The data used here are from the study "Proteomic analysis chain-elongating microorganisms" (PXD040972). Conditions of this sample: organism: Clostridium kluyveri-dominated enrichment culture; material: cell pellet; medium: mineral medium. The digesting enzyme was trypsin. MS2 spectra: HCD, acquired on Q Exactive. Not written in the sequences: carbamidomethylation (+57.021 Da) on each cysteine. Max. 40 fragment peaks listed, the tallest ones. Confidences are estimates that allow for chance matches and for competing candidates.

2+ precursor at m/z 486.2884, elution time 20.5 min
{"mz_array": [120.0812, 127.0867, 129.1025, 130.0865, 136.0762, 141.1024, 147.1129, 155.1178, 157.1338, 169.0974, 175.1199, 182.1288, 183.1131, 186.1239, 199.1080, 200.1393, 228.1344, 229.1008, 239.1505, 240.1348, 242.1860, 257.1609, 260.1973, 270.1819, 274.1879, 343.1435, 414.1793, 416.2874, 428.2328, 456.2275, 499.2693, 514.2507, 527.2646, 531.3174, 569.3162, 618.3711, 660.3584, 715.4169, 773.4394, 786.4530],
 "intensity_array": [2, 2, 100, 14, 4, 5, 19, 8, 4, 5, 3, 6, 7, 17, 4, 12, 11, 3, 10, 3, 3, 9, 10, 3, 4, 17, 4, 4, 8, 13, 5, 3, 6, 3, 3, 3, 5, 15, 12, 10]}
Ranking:
1. GKAPMNIIK - 0.99
Mass error: -1.2 ppm
Matched intensity: 69%
Order not fixed by the main ion series: G1-K2, M5-I7
Ion assignments:
  147.1129 y1 +K
  260.1973 y2 +I
  618.3711 y5 +MNI
  715.4169 y6 +P
  786.4530 y7 +A
  186.1239 b2 +GK
  257.1609 b3 +A
  129.1025 y1-H2O
  130.0865 y1-NH3
  242.1860 y2-H2O
  169.0974 b2-NH3
  239.1505 b3-H2O
  240.1348 b3-NH3
  343.1435 internal PMN
  414.1793 internal APMN
  428.2328 internal KAPM
  456.2275 internal PMNI
  569.3162 internal PMNII